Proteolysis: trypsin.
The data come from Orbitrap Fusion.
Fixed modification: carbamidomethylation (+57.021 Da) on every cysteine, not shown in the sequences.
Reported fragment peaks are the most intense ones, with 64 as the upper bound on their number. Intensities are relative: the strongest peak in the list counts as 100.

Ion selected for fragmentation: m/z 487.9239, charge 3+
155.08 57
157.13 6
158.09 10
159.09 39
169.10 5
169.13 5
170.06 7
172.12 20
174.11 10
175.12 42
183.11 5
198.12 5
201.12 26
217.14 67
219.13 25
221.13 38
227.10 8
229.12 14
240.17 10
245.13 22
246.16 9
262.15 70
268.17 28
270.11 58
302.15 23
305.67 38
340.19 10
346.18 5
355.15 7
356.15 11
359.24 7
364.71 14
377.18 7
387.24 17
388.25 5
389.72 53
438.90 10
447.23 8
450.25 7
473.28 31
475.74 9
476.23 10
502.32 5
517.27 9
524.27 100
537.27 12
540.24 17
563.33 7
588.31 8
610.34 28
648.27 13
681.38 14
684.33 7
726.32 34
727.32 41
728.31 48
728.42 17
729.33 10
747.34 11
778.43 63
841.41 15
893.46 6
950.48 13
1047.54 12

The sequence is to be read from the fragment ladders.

The neutral mass calculated from the precursor m/z 487.9239 and charge 3+ is 1460.750 Da.

From a start of water plus a proton (19.018), the y ions read from the C-terminal end:
y1 175.12: +156.10 = R
y2 246.16: +71.04 = A
y3 359.24: +113.08 = L/I
y4 473.28: +114.04 = N
y5 610.34: +137.06 = H
y6 681.38: +71.04 = A
y7 778.43: +97.05 = P
y8 893.46: +115.03 = D
y9 950.48: +57.02 = G
y10 1047.54: +97.06 = P
Beyond the last y ion, up to the whole peptide (MH+): 414.22 = an unresolved gap

b-ion series, N-terminus onward, starting at 1.007 (a proton):
b2 245.13: +244.12 = perhaps F + P, or L/I + M (order unknown)
b3 302.15: +57.02 = G
b(n) 684.33: +382.18 = an unresolved gap

From b 302.15, y 1047.54 and the neutral mass: 113.07 = L/I

What the steps support is [244.12]GLPGDPAHNLAR; they leave the rest open. L stands for leucine or isoleucine, which have the same mass.

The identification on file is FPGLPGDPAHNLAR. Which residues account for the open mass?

Gap 244.12 -> FP (244.121)
The whole peptide comes to 1460.752 Da, against 1460.750 measured.

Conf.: 0.99
Peaks accounted for: y1 (175.12), y2 (246.16), y3 (359.24), y4 (473.28), y5 (610.34), y5(2+) (305.67), y6 (681.38), y7 (778.43), y7(2+) (389.72), y8 (893.46), y8(2+) (447.23), y9 (950.48), y9(2+) (475.74), y10 (1047.54), y10(2+) (524.27), y13(3+) (438.90), b2 (245.13), b3 (302.15), b7 (684.33), y1-17 (158.09), a2 (217.14), int PG (155.08), int PA (169.10), int PGL (268.17), int PGD (270.11), int PGLPGD (537.27)